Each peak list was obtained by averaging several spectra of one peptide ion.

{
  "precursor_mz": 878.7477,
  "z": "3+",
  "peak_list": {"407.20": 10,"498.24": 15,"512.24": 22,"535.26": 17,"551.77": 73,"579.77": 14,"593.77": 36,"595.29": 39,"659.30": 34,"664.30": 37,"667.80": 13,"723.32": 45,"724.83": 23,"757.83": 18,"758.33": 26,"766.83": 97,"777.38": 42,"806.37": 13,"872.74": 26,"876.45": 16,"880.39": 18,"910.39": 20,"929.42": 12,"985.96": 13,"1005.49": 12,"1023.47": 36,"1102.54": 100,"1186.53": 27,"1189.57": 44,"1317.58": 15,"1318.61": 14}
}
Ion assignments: 407.20 = y3+; 512.24 = b10++; 535.26 = y4+; 551.77 = y9++; 593.77 = b11++; 595.29 = y10++; 664.30 = y5+; 723.32 = b13++; 724.83 = y12++; 757.83 = b14-H2O++; 758.33 = b14-NH3++; 766.83 = b14++; 777.38 = y6+; 806.37 = y13++; 872.74 = precursor-H2O+++; 876.45 = y7+; 910.39 = b9+; 929.42 = b17++; 985.96 = b18++; 1005.49 = y8+; 1023.47 = b10+; 1102.54 = y9+; 1186.53 = b11+; 1189.57 = y10+; 1317.58 = b12+; 1318.61 = b12+ isotope
Call: ASVTHEGNNLYMQSPEVLEQMTR [very high, 99%]
Mods: none; Molecular formula: C110H176N32O39S2; Intensity explained: 90%; Bond coverage: 12 of 22; Order taken from the database: A1-N9, M21-R23

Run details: Sampled organism(s): Zea mays. Fragmentation | CID.